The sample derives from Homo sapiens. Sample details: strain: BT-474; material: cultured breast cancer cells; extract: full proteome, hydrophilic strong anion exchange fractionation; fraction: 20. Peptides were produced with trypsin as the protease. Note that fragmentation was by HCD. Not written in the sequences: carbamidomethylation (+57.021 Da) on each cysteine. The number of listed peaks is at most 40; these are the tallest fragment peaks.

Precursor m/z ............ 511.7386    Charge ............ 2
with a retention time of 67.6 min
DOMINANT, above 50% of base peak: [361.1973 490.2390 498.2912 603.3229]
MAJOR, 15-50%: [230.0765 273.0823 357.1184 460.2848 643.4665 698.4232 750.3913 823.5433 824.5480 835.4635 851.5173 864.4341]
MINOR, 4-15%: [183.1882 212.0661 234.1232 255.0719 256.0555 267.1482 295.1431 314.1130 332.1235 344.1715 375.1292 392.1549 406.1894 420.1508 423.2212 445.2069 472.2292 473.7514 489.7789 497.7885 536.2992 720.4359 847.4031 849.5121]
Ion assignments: y2 +WR (361.20), y3 +E (490.24), y4 +L (603.32), y5 +F (750.39), y6 +N (864.43), b2 +(carb)-DN (273.08), b3 +F (420.15), y2-NH3 (344.17), y3-H2O (472.23), y6-NH3 (847.40), b2-H2O (255.07), b2-NH3 (256.06), a3 (392.15)
Putative peptide: (carb)-DNFLEWR
Estimated probability: 0.99
Chemical formula: C46H63N13O14
Calculated monoisotopic mass: 1021.4617 Da
Error: +0.9 ppm
Share of listed intensity explained: 52%
Backbone bonds with an ion: 5 of 6
Observed mass: 1021.463 Da
Order not shown by the fragments: W6-R7